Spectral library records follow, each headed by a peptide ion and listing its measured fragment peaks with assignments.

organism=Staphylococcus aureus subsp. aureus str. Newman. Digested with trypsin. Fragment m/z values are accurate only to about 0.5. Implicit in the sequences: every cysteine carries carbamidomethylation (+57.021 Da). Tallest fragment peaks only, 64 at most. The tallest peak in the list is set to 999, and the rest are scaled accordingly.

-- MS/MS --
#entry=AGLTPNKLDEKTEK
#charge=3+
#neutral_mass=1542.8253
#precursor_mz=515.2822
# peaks
* (185.2 11)
* (197.1 13)
* (213.2 11)
* (215.2 21)
* (226.1 10)
* (230.2 16)
* (240.2 13)
* (242.2 41) "b3"
* (246.1 17)
* (254.2 21)
* (272.1 20)
* (298.2 24)
* (303.2 22)
* (308.7 152)
* (317.8 98) "y5^2"
* (325.2 41)
* (326.3 18)
* (343.2 65) "b4"
* (375.3 25) "y6^2"
* (377.3 19)
* (429.0 34)
* (435.0 63)
* (444.3 51)
* (447.1 38)
* (466.8 136) "b13^3 or y12-18^3"
* (472.7 120) "y12^3"
* (485.7 137)
* (491.7 154) "y13^3"
* (497.4 190)
* (503.5 175)
* (505.6 105) "y4"
* (506.4 103)
* (553.0 33) "y9^2"
* (568.5 24)
* (592.6 112) "y10-18^2"
* (601.5 999) "y10^2"
* (630.2 29)
* (634.3 46) "y5"
* (642.9 62) "y11-18^2"
* (643.6 49)
* (651.0 34)
* (652.1 712) "y11^2"
* (690.7 53)
* (699.6 166) "b13^2 or y12-18^2"
* (708.6 245) "y12^2"
* (719.2 17)
* (728.1 57) "y13-18^2"
* (737.2 193) "y13^2"
* (749.4 49) "y6"
* (750.5 14) "y6 iso1"
* (862.6 14) "y7"
* (892.7 25)
* (910.6 74) "b9"
* (911.6 37) "b9 iso1"
* (1055.6 11)
Conf.: almost certain, 99%

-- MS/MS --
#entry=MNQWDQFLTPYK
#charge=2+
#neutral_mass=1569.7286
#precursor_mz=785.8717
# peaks
* (233.1 47)
* (246.2 55) "b2"
* (310.2 61) "y2"
* (357.2 73) "b3-17"
* (374.2 113) "b3"
* (389.3 49) "y3-18"
* (407.2 850) "y3"
* (439.3 47)
* (490.3 115) "y4-18"
* (507.5 74)
* (508.3 999) "y4"
* (541.3 48)
* (560.3 149) "b4"
* (620.3 78)
* (621.5 161) "y5"
* (629.4 217)
* (638.4 140)
* (654.3 404) "y10-18^2"
* (663.3 279) "y10^2"
* (675.3 169) "b5"
* (679.8 174)
* (689.0 225)
* (714.9 146)
* (720.4 190) "y11^2"
* (745.5 262)
* (759.7 124)
* (767.6 223)
* (768.4 759) "y6"
* (769.2 203) "y6 iso1"
* (774.0 94)
* (776.8 159) "prec-18^2"
* (860.1 86)
* (865.3 67)
* (878.3 100)
* (882.3 85)
* (884.8 99)
* (896.5 266) "y7"
* (902.8 170)
* (917.5 89)
* (932.4 91) "b7-18"
* (933.4 214) "b7-17"
* (950.4 131) "b7"
* (970.7 90)
* (976.8 84)
* (985.3 136)
* (1011.6 772) "y8"
* (1024.9 120)
* (1029.6 87)
* (1039.3 87)
* (1045.7 72) "b8-18"
* (1046.5 410) "b8-17"
* (1063.5 530) "b8"
* (1101.5 71)
* (1129.7 98)
* (1130.5 77)
* (1132.9 89)
* (1146.7 228)
* (1147.5 324) "b9-17"
* (1164.6 610) "b9"
* (1179.6 56) "y9-18"
* (1197.7 740) "y9"
* (1325.8 224) "y10"
* (1424.8 62) "b11"
* (1450.8 75)
Conf.: almost certain, 99%